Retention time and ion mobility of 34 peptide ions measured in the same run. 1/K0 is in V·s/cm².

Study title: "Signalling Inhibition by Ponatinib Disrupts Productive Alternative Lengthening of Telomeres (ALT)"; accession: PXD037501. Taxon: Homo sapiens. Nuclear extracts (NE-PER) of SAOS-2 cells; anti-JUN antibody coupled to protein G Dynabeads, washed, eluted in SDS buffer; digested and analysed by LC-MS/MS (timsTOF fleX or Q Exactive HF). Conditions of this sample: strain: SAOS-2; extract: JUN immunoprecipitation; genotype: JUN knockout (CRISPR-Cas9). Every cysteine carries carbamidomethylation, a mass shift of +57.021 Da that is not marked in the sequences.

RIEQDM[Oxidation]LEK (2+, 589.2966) RT 12.0 min; 1/K0 = 0.846
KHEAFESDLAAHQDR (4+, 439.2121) RT 13.8 min; 1/K0 = 0.744
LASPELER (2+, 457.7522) RT 22.1 min; 1/K0 = 0.766
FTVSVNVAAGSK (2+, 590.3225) RT 39.0 min; 1/K0 = 0.820
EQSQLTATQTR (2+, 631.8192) RT 12.8 min; 1/K0 = 0.870
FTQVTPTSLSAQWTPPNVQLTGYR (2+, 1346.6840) RT 77.9 min; 1/K0 = 1.286
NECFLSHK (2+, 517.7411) RT 12.7 min; 1/K0 = 0.787
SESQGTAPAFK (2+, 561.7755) RT 15.0 min; 1/K0 = 0.823
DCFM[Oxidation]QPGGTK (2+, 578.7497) RT 15.8 min; 1/K0 = 0.823
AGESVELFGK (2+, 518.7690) RT 36.6 min; 1/K0 = 0.798
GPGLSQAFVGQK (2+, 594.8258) RT 32.8 min; 1/K0 = 0.881
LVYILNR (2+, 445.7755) RT 39.6 min; 1/K0 = 0.766
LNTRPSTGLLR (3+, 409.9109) RT 23.1 min; 1/K0 = 0.715
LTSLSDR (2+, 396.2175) RT 13.1 min; 1/K0 = 0.732
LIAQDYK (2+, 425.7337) RT 16.9 min; 1/K0 = 0.729
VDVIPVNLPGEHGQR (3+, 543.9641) RT 48.9 min; 1/K0 = 0.837
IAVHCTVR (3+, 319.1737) RT 12.0 min; 1/K0 = 0.687
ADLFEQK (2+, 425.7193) RT 22.1 min; 1/K0 = 0.744
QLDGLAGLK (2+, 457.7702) RT 37.3 min; 1/K0 = 0.772
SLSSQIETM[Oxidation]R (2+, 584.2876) RT 21.3 min; 1/K0 = 0.849
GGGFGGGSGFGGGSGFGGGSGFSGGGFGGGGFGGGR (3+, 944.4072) RT 73.1 min; 1/K0 = 1.064
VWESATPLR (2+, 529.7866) RT 32.4 min; 1/K0 = 0.807
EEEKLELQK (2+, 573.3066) RT 15.3 min; 1/K0 = 0.841
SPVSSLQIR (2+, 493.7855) RT 30.4 min; 1/K0 = 0.788
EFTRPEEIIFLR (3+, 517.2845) RT 65.2 min; 1/K0 = 0.802
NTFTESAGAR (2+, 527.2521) RT 13.9 min; 1/K0 = 0.788
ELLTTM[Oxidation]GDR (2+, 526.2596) RT 20.2 min; 1/K0 = 0.807
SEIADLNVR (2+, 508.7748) RT 32.1 min; 1/K0 = 0.817
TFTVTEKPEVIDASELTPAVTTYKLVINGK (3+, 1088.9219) RT 77.5 min; 1/K0 = 1.238
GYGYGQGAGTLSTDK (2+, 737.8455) RT 25.2 min; 1/K0 = 0.950
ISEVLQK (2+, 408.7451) RT 16.9 min; 1/K0 = 0.724
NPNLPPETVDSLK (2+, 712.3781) RT 41.3 min; 1/K0 = 0.933
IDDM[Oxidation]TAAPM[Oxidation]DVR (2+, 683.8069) RT 21.1 min; 1/K0 = 0.881
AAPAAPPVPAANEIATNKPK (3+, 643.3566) RT 34.4 min; 1/K0 = 0.946